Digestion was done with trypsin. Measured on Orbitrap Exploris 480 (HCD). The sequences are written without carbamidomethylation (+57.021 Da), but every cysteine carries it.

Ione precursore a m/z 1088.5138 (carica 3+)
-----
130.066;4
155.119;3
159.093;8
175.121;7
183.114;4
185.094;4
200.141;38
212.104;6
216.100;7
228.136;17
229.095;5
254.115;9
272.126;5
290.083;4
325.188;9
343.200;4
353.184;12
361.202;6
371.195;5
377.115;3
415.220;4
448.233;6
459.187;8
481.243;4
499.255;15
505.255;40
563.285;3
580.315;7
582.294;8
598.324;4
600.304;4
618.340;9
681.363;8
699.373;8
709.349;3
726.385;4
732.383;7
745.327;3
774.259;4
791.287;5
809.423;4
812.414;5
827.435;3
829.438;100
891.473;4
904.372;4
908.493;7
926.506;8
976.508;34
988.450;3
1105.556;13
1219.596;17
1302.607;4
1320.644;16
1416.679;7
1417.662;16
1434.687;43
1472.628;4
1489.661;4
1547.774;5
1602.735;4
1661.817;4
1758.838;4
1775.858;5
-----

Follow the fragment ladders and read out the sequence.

Precursor m/z = 1088.5138, charge = 3+, neutral mass = 3262.520 Da.

y series, read from the C-terminus, beginning at water plus a proton (19.018):
y1 175.121: +156.103 = R
y2 361.202: +186.081 = W
y3 448.233: +87.031 = S
y4 505.255: +57.022 = G
y5 618.340: +113.085 = L/I
y6 732.383: +114.043 = N
y7 829.438: +97.055 = P
y8 976.508: +147.070 = F
y9 1105.556: +129.048 = E
y10 1219.596: +114.040 = N
y11 1320.644: +101.048 = T
y12 1434.687: +114.043 = N
y13 1547.774: +113.087 = L/I
y14 1661.817: +114.043 = N
y15 1775.858: +114.041 = N
Subtracting the last y ion from MH+: 1487.67 = an open gap

b series from the N-terminal end, starting value H+ (1.007):
b2 228.136: +227.129 = perhaps A + R, or L/I + N, or Q + V (order unknown)
b3 325.188: +97.052 = P
b5 499.255: +174.067 = perhaps S + S
b6 598.324: +99.069 = V
b7 726.385: +128.061 = Q
b8 827.435: +101.050 = T
b9 926.506: +99.071 = V
b? 1302.607: +376.101 = an open gap
b? 1602.735: +300.128 = perhaps H + Y, or N + W (order unknown)

From b 1302.607, y 1775.858 and the neutral mass: 186.07 = W

Putting the steps together: [227.129 Da]P[174.067 Da]VQTV[376.101 Da]WNNLNTNEFPNLGSWR. This is not a full sequence. Each L may be isoleucine.

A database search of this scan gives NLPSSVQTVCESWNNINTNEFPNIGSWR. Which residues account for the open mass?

- NL: calculated 227.127, observed 227.129
- SS: calculated 174.064, observed 174.067
- C(+57.02)ES: calculated 376.105, observed 376.101
Calculated mass 3262.510 Da; observed 3262.520 Da.

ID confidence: near certain
Peak labels: Imm-W 159.093, y1 175.121, internal-PS 185.094, a2 200.141, internal-PN 212.104, internal-NT 216.100, b2 228.136, internal-NN 229.095, internal-PSS-H2O 254.115, internal-PSS 272.126, internal-CE 290.083, b3 325.188, y2 361.202, internal-PSSV 371.195, internal-CES 377.115, y7++ 415.220, y3 448.233, internal-NTNE 459.187, b5-H2O 481.243, b5 499.255, y4 505.255, b6-H2O 580.315, b6 598.324, internal-PSSVQT 600.304, y5 618.340, b7 726.385, y6 732.383, b8-H2O 809.423, y7-NH3 812.414, b8 827.435, y7 829.438, b9-H2O 908.493, b9 926.506, y8 976.508, y9 1105.556, y10 1219.596, b12 1302.607, y11 1320.644, y12-H2O 1416.679, y12-NH3 1417.662, y12 1434.687, y13 1547.774, b14 1602.735, y14 1661.817, y15-NH3 1758.838, y15 1775.858